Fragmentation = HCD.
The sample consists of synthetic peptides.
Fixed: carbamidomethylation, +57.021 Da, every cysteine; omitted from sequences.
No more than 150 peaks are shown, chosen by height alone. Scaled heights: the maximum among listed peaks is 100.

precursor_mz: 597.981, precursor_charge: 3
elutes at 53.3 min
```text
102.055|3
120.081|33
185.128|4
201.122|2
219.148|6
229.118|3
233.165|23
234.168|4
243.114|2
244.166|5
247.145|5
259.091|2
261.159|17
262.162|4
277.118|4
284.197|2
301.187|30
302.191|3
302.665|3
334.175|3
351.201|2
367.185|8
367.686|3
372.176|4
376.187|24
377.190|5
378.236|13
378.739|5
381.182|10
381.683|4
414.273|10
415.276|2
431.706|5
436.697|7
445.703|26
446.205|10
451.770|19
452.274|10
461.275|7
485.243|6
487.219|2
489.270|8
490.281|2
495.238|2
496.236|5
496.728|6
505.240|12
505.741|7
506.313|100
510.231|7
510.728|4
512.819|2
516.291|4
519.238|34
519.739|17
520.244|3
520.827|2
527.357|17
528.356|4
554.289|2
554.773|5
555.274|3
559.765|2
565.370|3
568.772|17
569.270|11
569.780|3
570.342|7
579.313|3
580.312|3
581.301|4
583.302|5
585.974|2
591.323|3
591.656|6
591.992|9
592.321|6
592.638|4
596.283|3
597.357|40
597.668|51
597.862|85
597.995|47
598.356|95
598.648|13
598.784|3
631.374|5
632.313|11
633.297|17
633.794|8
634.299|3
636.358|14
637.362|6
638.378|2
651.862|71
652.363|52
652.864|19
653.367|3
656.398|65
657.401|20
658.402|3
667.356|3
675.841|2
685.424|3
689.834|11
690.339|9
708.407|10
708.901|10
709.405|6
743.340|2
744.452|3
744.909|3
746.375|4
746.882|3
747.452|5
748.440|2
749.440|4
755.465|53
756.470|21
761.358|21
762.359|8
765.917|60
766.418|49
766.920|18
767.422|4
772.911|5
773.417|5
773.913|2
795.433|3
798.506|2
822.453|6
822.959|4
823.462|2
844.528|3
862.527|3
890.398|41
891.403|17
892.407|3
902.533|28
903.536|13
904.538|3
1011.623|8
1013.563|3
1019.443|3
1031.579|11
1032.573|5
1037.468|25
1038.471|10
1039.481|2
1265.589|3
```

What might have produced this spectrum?
1. GGRVDFEEFVELIGPK - 99%

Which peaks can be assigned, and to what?
244.166 (y2), 301.187 (y3), 414.273 (y4), 527.357 (y5), 656.398 (y6), 755.465 (y7), 378.236 (y7(2+)), 902.533 (y8), 451.770 (y8(2+)), 1031.579 (y9), 516.291 (y9(2+)), 485.243 (b5), 632.313 (b6), 761.358 (b7), 381.182 (b7(2+)), 890.398 (b8), 445.703 (b8(2+)), 1037.468 (b9), 519.238 (b9(2+)), 568.772 (b10(2+)), 1265.589 (b11), 633.297 (b11(2+)), 689.834 (b12(2+)), 746.375 (b13(2+)), 1013.563 (y9-18), 743.340 (b7-18), 372.176 (b7-18(2+)), 436.697 (b8-18(2+)), 510.231 (b9-18(2+)), 559.765 (b10-18(2+)), 201.122 (int VE-28), 219.148 (int FV-28), 229.118 (int VE), 247.145 (int FV), 259.091 (int EE), 277.118 (int FE), 284.197 (int LIG), 376.187 (int EFV), 489.270 (int FVEL), 102.055 (imm E), 120.081 (imm F), 302.191 (y3 isotope), 377.190 (int EFV isotope), 378.739 (y7(2+) isotope), 381.683 (b7(2+) isotope), 415.276 (y4 isotope), 446.205 (b8(2+) isotope), 452.274 (y8(2+) isotope), 510.728 (b9-18(2+) isotope), 519.739 (b9(2+) isotope), 520.244 (b9(2+) 2nd isotope), 528.356 (y5 isotope), 569.270 (b10(2+) isotope), 633.794 (b11(2+) isotope), 634.299 (b11(2+) 2nd isotope), 657.401 (y6 isotope), 658.402 (y6 2nd isotope), 690.339 (b12(2+) isotope), 746.882 (b13(2+) isotope), 756.470 (y7 isotope), 762.359 (b7 isotope), 891.403 (b8 isotope), 892.407 (b8 2nd isotope), 903.536 (y8 isotope), 904.538 (y8 2nd isotope), 1032.573 (y9 isotope), 1038.471 (b9 isotope), 1039.481 (b9 2nd isotope)